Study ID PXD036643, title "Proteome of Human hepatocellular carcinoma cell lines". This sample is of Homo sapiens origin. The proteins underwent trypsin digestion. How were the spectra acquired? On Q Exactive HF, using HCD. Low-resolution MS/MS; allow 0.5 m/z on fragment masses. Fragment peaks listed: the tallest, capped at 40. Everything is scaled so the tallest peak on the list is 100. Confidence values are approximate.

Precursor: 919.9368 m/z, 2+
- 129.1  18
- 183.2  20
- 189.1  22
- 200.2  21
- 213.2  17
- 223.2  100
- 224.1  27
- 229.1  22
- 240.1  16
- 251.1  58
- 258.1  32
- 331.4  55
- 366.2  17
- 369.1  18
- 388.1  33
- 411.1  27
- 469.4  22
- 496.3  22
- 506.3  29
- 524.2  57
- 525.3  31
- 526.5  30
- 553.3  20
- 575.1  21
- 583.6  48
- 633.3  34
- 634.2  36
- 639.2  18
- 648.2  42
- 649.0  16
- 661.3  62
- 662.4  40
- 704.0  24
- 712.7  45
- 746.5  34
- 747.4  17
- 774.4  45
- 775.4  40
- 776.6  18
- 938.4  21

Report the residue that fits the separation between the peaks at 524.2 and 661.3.
A residue mass of 137.1, that of histidine (H), matches the observed gap of 137.1.

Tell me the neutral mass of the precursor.
Neutral mass = 2 × (m/z − 1.00728) = 1837.859 Da.

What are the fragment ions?
y2: 189.1
b2: 251.1
b3: 366.2
b5: 524.2
b6: 661.3
b7: 774.4
b8(2+): 469.4
b5-H2O: 506.3
a2: 223.2
a5: 496.3
a6: 633.3

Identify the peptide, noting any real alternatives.
#1 HIDSAHLYNNEEQVGL (99%)

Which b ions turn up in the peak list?
b2, b3, b5, b6, b7 and b8.

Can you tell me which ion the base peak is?
m/z 223.2 is identified as a2, representing the first 2 residues (HI), charge 1+, minus CO.

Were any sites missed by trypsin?
None present.

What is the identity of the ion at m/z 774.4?
m/z 774.4: b7, the first 7 residues (HIDSAHL), charge 1+.